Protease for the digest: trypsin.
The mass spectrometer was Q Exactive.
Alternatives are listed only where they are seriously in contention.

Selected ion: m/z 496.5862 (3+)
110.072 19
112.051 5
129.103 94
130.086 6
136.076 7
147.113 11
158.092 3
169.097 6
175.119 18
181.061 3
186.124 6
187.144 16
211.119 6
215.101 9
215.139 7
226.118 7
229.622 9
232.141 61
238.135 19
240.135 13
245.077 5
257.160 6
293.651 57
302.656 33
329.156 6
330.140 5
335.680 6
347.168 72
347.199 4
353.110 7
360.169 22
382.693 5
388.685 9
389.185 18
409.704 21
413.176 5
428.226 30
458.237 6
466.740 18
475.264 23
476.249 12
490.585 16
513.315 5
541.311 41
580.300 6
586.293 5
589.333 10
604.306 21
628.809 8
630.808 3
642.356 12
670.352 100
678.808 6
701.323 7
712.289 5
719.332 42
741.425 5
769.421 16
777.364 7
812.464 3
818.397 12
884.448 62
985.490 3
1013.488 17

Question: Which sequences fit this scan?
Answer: ARAEIEVDEKN(deam)GR, 0.99

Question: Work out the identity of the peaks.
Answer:
b6: 670.352
y3: 347.168
b8: 884.448
y2: 232.141
y5-H2O 2+: 293.651
y6: 719.332
b5: 541.311
y5 2+: 302.656
b4: 428.226
y4: 475.264
y6 2+: 360.169
y7 2+: 409.704
y5: 604.306
y4 2+: 238.135
y1: 175.119
b9: 1013.488
precursor-H2O 3+: 490.585
b7: 769.421
a6: 642.356
y7: 818.397
internal VD: 215.101
y4-NH3 2+: 229.622
b11 2+: 628.809
y6-H2O: 701.323
y4-NH3: 458.237
y3-H2O: 329.156
b6 2+: 335.680
b2-NH3: 211.119
internal DE: 245.077
a5: 513.315
y3-NH3: 330.140
y5-H2O: 586.293
a7: 741.425
y1-NH3: 158.092
a9: 985.490
y11 2+: 630.808

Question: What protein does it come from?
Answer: DNA gyrase subunit A (gyrA, A0A6L9JT02), residues 244 to 256.

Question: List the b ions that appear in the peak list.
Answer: b4, b5, b6, b7, b8, b9 and b11.